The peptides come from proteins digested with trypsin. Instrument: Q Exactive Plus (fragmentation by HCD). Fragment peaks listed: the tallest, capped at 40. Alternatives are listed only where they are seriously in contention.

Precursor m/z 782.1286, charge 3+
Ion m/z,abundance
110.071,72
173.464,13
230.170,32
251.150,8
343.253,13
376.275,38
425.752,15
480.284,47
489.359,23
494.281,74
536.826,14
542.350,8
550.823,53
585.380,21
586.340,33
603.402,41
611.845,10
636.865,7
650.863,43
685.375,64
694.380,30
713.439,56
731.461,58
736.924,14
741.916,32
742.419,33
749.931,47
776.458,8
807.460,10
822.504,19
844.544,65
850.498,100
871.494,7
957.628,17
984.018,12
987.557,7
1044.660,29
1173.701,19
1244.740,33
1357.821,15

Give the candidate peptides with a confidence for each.
- (tmt)-LIEQHHLAESIIQNLK(tmt) | 99%

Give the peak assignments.
376.275 → y1 +K(tmt)
489.359 → y2 +L
603.402 → y3 +N
731.461 → y4 +Q
844.544 → y5 +I
957.628 → y6 +I
1044.660 → y7 +S
1173.701 → y8 +E
1244.740 → y9 +A
1357.821 → y10 +L
343.253 → b1 +(tmt)-L
585.380 → b3 +IE
713.439 → b4 +Q
850.498 → b5 +H
425.752 → b5^2+
987.557 → b6 +H
494.281 → b6^2+
550.823 → b7^2+ +L
586.340 → b8^2+ +A
650.863 → b9^2+ +E
694.380 → b10^2+ +S
807.460 → b12^2+ +II
871.494 → b13^2+ +Q
685.375 → b10-H2O^2+
741.916 → b11-H2O^2+
822.504 → a5
776.458 → parent-NH3^3+
251.150 → internal HL
110.071 → immonium H
230.170 → whole tag
742.419 → b11-H2O^2+ isotope

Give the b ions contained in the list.
b1, b3, b4, b5, b6, b7, b8, b9, b10, b12 and b13.

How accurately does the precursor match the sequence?
Error in ppm: -1.7 (calculated m/z 782.1299).

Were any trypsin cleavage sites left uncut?
None present.